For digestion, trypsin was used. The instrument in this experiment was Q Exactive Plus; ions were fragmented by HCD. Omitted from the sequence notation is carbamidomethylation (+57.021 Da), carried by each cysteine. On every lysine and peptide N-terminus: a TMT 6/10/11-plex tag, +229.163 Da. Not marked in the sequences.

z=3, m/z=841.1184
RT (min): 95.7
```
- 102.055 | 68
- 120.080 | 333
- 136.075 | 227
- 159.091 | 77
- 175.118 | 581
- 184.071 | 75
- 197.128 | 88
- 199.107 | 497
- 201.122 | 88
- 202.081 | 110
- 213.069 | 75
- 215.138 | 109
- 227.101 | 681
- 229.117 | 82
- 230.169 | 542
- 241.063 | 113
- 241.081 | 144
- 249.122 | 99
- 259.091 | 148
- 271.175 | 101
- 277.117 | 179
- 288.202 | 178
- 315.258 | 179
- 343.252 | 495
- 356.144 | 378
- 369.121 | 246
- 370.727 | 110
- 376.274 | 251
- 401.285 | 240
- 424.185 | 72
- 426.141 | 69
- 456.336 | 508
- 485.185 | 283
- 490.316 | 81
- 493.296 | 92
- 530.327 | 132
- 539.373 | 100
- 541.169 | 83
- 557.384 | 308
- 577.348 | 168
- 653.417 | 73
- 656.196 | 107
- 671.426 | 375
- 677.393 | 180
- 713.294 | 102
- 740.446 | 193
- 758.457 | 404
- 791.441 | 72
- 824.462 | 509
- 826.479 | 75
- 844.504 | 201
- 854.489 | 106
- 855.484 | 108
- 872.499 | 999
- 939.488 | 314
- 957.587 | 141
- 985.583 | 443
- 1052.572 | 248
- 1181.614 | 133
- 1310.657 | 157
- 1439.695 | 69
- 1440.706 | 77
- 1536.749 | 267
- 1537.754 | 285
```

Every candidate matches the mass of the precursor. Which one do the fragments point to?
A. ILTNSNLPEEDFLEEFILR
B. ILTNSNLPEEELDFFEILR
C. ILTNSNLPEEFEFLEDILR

Pick B, ILTNSNLPEEELDFFEILR. Number of matched b and y ions: 15 for A, 19 for B and 14 for C.

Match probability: 99%
Annotation: y1 at 175.118, y2 at 288.202, y3 at 401.285, y4 at 530.327, y5 at 677.393, y6 at 824.462, y7 at 939.488, y8 at 1052.572, y9 at 1181.614, y10 at 1310.657, y11 at 1439.695, y12 at 1536.749, b1 at 343.252, b2 at 456.336, b3 at 557.384, b4 at 671.426, b5 at 758.457, b6 at 872.499, b7 at 985.583, y2-NH3 at 271.175, b3-H2O at 539.373, b4-H2O at 653.417, b5-H2O at 740.446, b6-H2O at 854.489, a1 at 315.258, a6 at 844.504, a7 at 957.587, int(NS-H2O) at 184.071, int(LT-H2O) at 197.128, int(PE-CO) at 199.107, int(LD-CO) at 201.122, int(NS) at 202.081, int(LT) at 215.138, int(PE) at 227.101, int(LD) at 229.117, int(EE-H2O) at 241.081, int(FE-CO) at 249.122, int(EE) at 259.091, int(FE) at 277.117, int(PEE) at 356.144, int(FFE) at 424.185, int(PEEE) at 485.185, int(PEEELD) at 713.294, imm(E) at 102.055, imm(F) at 120.080, intact tag at 230.169, y11+i at 1440.706, y12+i at 1537.754